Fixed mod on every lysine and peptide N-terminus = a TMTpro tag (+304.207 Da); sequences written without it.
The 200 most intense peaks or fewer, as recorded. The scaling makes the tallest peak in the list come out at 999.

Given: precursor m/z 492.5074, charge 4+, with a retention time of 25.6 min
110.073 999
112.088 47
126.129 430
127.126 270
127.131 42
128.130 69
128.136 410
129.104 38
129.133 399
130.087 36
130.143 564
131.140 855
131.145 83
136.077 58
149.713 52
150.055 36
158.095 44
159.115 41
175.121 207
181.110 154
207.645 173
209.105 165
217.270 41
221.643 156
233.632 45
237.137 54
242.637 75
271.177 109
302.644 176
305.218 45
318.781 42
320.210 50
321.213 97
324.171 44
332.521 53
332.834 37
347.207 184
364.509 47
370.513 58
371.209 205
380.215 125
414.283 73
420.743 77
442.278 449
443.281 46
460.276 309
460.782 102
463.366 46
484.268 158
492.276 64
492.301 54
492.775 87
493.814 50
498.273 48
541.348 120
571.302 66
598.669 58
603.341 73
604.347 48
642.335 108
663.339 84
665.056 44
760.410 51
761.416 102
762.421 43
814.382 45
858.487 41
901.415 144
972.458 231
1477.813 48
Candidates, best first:
  HVMSVHASGDASHTAR: near certain, 99%
Mods: only the fixed ones | Molecular formula: C75[13C]7H132N26[15N]2O26S | Error: +12.2 ppm | Explained intensity: 78% | Backbone bonds with an ion: 12 of 15 | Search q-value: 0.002 | Source protein: Band 4.1-like protein 3 (Epb41l3, Q9WV92) | Residues: 701-716 | Observed mass: 1966.000 Da
Assignments:
* 110.073 = H immonium
* 112.088 = R-NH3 immonium
* 126.129 = tag reporter
* 127.126 = tag reporter
* 127.131 = tag reporter
* 128.130 = tag reporter
* 128.136 = tag reporter
* 129.133 = tag reporter
* 130.143 = tag reporter
* 131.140 = tag reporter
* 131.145 = tag reporter
* 158.095 = y1-NH3+
* 175.121 = y1+
* 181.110 = int. HA-CO
* 209.105 = int. HA
* 221.643 = b1++
* 233.632 = y4-H2O++
* 237.137 = int. VH
* 242.637 = y4++
* 271.177 = b2++
* 305.218 = cleaved tag
* 324.171 = int. SVH
* 332.521 = b6+++
* 347.207 = y3+
* 370.513 = y11+++
* 371.209 = b4-H2O++
* 380.215 = b4++
* 414.283 = a1+
* 420.743 = b5-H2O++
* 442.278 = b1+
* 443.281 = b1+ isotope
* 484.268 = y4+
* 498.273 = b6++
* 541.348 = b2+
* 571.302 = y5+
* 642.335 = y6+
* 663.339 = b10++
* 814.382 = y8+
* 858.487 = b5+
* 901.415 = y9+
* 972.458 = y10+

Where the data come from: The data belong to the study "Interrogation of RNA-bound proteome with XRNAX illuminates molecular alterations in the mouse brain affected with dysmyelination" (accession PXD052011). Material from Mus musculus was analysed. The sample: material: whole brain. Digested with trypsin. Which instrument and fragmentation? Q Exactive HF-X and HCD.